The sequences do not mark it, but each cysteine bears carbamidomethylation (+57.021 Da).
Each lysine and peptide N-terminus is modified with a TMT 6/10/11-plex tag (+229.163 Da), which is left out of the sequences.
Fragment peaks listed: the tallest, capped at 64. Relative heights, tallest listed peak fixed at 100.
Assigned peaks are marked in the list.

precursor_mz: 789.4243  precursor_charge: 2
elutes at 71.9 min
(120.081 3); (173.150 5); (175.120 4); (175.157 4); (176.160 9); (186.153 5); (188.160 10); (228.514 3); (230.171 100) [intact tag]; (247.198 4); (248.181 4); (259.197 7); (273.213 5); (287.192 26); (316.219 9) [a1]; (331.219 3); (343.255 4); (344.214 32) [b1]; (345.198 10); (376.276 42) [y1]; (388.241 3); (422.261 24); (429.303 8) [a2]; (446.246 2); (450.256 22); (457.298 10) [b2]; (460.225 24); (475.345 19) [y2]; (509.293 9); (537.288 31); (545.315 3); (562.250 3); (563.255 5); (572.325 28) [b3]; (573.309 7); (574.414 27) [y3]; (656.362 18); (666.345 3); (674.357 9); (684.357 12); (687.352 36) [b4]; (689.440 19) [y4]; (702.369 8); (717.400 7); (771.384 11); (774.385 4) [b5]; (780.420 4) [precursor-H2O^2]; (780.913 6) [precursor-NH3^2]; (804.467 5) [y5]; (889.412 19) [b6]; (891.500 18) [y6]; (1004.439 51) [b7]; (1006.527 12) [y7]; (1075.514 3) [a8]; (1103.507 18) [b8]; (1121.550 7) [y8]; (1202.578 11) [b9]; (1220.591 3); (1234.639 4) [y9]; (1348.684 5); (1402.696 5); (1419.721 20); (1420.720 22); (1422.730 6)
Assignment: NLDDSDDVVK (very high, 99%)
Chemical formula: C61[13C]8H114N14[15N]2O25
Theoretical neutral mass: 1576.8350 Da
Cleavages seen: 9 of 9
Protein match: CTP synthase 2 (URA8, P38627)
Protein positions: 296-305
Measured neutral mass: 1576.834 Da

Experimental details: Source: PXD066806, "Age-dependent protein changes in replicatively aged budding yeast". Sample origin: Saccharomyces cerevisiae. Sample conditions: strain: BY4743 (diploid); material: isolated nuclei. enzyme=trypsin. Source instrument: Q Exactive.